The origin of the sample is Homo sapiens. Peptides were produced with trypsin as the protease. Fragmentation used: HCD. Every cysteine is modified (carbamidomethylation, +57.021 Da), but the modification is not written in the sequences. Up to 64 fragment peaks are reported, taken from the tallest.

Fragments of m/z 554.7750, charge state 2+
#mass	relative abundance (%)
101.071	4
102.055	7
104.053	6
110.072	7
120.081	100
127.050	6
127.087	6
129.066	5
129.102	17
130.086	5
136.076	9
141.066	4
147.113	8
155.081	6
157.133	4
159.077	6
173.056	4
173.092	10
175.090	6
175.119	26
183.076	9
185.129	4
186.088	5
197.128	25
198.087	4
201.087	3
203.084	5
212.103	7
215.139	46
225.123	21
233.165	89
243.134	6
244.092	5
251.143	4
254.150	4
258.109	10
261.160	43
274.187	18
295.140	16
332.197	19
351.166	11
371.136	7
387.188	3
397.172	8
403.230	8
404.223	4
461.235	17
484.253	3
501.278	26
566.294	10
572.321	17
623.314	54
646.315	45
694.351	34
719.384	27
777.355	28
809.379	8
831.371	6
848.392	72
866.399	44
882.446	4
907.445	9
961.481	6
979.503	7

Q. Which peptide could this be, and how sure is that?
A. FLAMGQGQEK
Conf.: 99%

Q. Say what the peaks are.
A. 101.07 = imm. Q; 102.06 = imm. E; 104.05 = imm. M; 120.08 = imm. F; 129.10 = y1-18; 130.09 = y1-17; 147.11 = y1; 157.13 = LA-28 internal; 175.09 = AM-28 internal; 185.13 = LA internal; 186.09 = GQ internal; 203.08 = AM internal; 233.17 = a2; 258.11 = QE internal; 261.16 = b2; 332.20 = b3; 387.19 = y3-17; 461.24 = y4; 646.32 = y6; 777.36 = y7; 831.37 = y8-17; 848.39 = y8; 961.48 = y9

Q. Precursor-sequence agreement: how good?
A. Taking 554.7764 as the calculated m/z, the error equals -2.6 ppm.

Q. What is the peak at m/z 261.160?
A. That's b2 at m/z 261.160, in other words the first 2 residues (FL), charge 1+.

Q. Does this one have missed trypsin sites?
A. None present.